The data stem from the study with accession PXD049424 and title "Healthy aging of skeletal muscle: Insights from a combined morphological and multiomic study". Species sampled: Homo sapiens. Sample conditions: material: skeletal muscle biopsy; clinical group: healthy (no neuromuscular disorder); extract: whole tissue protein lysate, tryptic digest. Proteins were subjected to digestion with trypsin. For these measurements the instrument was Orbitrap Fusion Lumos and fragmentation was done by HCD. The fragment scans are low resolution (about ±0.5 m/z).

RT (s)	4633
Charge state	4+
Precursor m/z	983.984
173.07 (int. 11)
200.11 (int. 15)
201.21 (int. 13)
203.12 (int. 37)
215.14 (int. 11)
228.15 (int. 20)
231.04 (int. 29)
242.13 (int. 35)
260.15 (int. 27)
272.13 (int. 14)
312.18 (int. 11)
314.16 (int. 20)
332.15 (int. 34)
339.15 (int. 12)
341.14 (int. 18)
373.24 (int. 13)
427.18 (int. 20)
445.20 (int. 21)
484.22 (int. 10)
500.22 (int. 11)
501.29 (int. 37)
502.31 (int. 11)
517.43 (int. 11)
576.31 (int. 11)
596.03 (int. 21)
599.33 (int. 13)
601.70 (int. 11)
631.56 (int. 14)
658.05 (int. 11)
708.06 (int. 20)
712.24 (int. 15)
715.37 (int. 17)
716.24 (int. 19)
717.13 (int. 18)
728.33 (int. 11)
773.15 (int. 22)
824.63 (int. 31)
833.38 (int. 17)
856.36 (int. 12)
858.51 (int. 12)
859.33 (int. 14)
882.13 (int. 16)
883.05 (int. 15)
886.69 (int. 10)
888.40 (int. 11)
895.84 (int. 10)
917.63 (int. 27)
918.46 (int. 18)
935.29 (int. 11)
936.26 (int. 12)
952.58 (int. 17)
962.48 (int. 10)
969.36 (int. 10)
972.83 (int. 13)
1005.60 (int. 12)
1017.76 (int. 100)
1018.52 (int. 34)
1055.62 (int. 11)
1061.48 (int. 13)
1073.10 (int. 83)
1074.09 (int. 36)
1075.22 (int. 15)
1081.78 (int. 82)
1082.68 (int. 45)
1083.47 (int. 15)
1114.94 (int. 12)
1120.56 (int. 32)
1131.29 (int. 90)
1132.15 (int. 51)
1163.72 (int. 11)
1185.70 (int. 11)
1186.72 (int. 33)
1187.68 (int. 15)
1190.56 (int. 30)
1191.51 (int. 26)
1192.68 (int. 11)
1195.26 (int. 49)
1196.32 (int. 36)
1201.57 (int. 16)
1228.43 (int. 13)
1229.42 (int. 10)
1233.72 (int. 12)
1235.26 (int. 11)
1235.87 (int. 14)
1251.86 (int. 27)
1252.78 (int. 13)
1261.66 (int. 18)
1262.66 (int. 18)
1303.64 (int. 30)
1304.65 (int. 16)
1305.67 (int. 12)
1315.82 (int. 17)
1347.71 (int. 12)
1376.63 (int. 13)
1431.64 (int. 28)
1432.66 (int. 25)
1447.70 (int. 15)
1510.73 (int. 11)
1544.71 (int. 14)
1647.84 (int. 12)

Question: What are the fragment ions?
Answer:
* 260.15 = y2
* 373.24 = y3
* 501.29 = y4
* 1061.48 = y8
* 1261.66 = y10
* 1376.63 = y11
* 1447.70 = y12
* 1647.84 = y14
* 824.63 = y14^2+
* 882.13 = y15^2+
* 917.63 = y16^2+
* 1017.76 = y18^2+
* 1081.78 = y19^2+
* 1131.29 = y20^2+
* 1195.26 = y21^2+
* 1251.86 = y22^2+
* 1315.82 = y23^2+
* 1201.57 = y31^3+
* 231.04 = b2
* 332.15 = b3
* 445.20 = b4
* 576.31 = b5
* 833.38 = b7
* 1303.64 = b11
* 1431.64 = b12
* 1544.71 = b13
* 773.15 = b13^2+
* 886.69 = b15^2+
* 242.13 = y2-H2O
* 599.33 = y5-NH3
* 314.16 = b3-H2O
* 427.18 = b4-H2O
* 203.12 = a2
* 596.03 = b10^2+ or y9^2+
* 1190.56 = y9 or b10
* 502.31 = y4 M+1
* 1304.65 = b11 M+1
* 1432.66 = b12 M+1

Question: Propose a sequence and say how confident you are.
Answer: MVTLMQEKNDLQLQVQAEADSLADAEERC[Carbamidomethyl]DQLIK - near certain

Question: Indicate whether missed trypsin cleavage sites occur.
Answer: 2 (after K8 and R28).

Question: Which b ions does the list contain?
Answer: b2, b3, b4, b5, b7, b11, b12, b13 and b15.